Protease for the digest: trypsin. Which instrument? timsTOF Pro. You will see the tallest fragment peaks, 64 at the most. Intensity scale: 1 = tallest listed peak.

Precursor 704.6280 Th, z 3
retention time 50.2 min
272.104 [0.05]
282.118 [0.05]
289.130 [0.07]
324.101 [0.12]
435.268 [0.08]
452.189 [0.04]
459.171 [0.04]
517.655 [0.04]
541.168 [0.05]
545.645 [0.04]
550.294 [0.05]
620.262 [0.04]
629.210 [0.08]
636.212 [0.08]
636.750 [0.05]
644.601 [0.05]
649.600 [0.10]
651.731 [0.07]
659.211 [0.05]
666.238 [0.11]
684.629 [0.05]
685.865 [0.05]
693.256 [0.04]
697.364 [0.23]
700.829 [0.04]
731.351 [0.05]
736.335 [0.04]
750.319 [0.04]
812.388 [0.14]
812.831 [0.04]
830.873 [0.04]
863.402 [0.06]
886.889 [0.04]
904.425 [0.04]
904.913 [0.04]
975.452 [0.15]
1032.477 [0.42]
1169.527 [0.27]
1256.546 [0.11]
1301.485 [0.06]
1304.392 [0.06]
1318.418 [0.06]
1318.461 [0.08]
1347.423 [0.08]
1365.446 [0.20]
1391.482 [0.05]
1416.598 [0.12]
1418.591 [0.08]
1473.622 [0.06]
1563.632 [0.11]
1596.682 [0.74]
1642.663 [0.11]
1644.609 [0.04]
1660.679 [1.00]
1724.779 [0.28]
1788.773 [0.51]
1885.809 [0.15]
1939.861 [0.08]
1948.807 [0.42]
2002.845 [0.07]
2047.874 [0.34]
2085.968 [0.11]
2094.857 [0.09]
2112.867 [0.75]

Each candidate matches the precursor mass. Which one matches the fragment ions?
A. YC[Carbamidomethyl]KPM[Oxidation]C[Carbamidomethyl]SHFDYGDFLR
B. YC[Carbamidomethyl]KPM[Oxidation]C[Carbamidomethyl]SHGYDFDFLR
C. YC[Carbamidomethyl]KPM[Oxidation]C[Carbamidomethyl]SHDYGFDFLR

B (YC[Carbamidomethyl]KPM[Oxidation]C[Carbamidomethyl]SHGYDFDFLR).

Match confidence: 0.99
Assigned peaks: SHG internal (282.118), C[Carbamidomethyl]K internal (289.130), b2 (324.101), y3 (435.268), b3 (452.189), y4 (550.294), y10-NH3++ (620.262), PM[Oxidation]C[Carbamidomethyl]SH internal (629.210), y5 (697.364), y6 (812.388), y7 (975.452), y8 (1032.477), y9 (1169.527), y10 (1256.546), y11 (1416.598), y12 (1563.632), y13-CH4SO (1596.682), y13-H2O (1642.663), y13 (1660.679), y14-CH4SO (1724.779), y14 (1788.773), y15 (1948.807)